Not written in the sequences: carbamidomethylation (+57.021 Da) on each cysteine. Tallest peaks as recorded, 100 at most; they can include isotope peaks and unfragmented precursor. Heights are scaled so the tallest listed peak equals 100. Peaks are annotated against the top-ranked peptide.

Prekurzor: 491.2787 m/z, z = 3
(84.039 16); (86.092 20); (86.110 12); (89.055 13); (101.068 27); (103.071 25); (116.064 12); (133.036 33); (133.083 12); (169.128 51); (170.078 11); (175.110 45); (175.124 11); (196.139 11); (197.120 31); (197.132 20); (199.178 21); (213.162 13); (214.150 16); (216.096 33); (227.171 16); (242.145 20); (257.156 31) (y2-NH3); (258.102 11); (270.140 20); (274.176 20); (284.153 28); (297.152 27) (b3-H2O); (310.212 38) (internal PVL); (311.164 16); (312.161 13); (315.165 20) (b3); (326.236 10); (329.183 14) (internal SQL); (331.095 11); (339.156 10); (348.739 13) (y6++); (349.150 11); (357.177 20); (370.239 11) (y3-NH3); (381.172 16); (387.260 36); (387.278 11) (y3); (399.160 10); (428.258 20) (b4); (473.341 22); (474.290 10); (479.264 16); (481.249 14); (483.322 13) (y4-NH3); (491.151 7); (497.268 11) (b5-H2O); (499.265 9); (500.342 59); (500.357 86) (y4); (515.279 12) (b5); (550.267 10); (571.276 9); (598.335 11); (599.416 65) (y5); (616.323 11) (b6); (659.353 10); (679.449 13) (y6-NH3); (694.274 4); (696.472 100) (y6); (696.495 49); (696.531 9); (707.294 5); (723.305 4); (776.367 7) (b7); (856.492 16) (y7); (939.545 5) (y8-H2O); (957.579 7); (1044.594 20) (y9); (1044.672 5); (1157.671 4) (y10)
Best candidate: VSQLSTCPVLIVR (prob. 99%)
PTMs: only the fixed ones; Calculated monoisotopic mass: 1470.8228 Da; Mass error: -5.8 ppm; Intensity explained: 36%; Cleavages seen: 8 of 12; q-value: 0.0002; Protein's organism: Bacillus subtilis

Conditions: The sample was prepared from Bacillus subtilis. The sample: extract: phosphopeptide enrichment. The protease here was trypsin. The instrument used was TripleTOF 5600.